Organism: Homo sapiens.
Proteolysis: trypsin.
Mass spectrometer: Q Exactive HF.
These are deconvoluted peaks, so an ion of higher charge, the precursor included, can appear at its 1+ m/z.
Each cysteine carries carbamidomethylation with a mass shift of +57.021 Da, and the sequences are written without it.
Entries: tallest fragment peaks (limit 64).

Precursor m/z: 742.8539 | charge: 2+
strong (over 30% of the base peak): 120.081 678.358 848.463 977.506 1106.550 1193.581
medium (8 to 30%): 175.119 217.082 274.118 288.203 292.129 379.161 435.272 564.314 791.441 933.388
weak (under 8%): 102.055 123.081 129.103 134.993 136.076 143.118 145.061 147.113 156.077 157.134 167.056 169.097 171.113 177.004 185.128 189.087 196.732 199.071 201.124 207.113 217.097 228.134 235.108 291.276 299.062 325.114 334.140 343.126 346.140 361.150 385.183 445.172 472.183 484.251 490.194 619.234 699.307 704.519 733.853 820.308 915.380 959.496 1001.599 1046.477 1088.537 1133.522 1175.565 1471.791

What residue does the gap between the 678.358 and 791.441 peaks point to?
Gap 113.083: leucine or isoleucine (L/I), residue mass 113.084.

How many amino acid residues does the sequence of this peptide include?
Length: 13 residues.

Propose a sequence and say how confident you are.
GSFSEQ(+0.98)GINEFLR
Estimated confidence: very high
Lower-ranked matches: none in contention

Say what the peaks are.
102.055: E immonium, 120.081: F immonium, 143.118: internal GI-CO, 145.061: b2, 171.113: internal GI, 175.119: y1, 189.087: internal SE-CO, 199.071: internal SE-H2O, 207.113: internal SF-CO, 217.082: internal SE, 217.097: internal SF-H2O, 228.134: internal IN, 235.108: internal SF, 274.118: b3-H2O, 288.203: y2, 292.129: b3, 361.150: b4-H2O, 379.161: b4, 435.272: y3, 490.194: b5-H2O, 564.314: y4, 619.234: b6-H2O, 678.358: y5, 733.853: p-H2O(2+), 791.441: y6, 848.463: y7, 959.496: y8-H2O, 977.506: y8, 1088.537: y9-H2O, 1106.550: y9, 1175.565: y10-H2O, 1193.581: y10

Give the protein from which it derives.
Protein disulfide-isomerase A6 (PDIA6, Q15084), residues 374 to 386.

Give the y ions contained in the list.
y1, y2, y3, y4, y5, y6, y7, y8, y9 and y10.

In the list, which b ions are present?
b2, b3 and b4.